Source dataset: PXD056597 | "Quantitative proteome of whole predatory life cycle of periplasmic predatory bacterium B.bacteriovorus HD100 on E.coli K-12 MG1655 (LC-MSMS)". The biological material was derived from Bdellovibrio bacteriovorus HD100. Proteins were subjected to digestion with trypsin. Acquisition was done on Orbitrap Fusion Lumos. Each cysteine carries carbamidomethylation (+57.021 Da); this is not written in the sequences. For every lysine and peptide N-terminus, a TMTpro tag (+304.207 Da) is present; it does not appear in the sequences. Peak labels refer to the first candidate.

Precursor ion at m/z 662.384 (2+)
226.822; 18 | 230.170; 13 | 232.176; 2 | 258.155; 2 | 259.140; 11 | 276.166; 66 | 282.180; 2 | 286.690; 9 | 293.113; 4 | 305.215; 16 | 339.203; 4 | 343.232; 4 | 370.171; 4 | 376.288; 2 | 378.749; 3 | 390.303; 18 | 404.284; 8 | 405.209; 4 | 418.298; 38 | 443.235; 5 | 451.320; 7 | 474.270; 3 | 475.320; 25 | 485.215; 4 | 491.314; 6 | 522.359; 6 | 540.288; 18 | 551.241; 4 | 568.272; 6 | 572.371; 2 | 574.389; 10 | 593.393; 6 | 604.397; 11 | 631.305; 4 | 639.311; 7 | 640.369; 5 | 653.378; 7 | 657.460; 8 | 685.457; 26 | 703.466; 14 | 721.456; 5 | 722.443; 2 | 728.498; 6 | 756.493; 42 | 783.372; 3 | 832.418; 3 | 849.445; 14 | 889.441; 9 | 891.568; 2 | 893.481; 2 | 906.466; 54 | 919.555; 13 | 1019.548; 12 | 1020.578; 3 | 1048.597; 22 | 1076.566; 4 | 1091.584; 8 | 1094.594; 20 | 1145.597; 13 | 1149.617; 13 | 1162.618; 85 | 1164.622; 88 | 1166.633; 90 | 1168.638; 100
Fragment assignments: 276.166 = y2 +TR, 405.209 = y3 +E, 568.272 = y4 +Y, 639.311 = y5 +A, 849.445 = y7 +PL, 906.466 = y8 +G, 418.298 = b1 +L, 475.320 = b2 +G, 572.371 = b3 +P, 685.457 = b4 +L, 756.493 = b5 +A, 919.555 = b6 +Y, 1048.597 = b7 +E, 258.155 = y2-H2O, 259.140 = y2-NH3, 551.241 = y4-NH3, 832.418 = y7-NH3, 889.441 = y8-NH3, 390.303 = a1, 657.460 = a4, 728.498 = a5, 653.378 = prec-H2O++, 282.180 = int(PLA), 339.203 = int(GPLA), 305.215 = whole tag
Interpretation: LGPLAYETR
Estimated confidence: secure, 99%
PTMs: only the fixed ones
Elemental formula: C54[13C]7H99N13[15N]2O17
Calculated mass: 1322.7519 Da
Matched intensity: 40%
Bonds covered: 7 of 8
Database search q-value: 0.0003
Taxon: Bdellovibrio bacteriovorus
Order taken from the database: T8-R9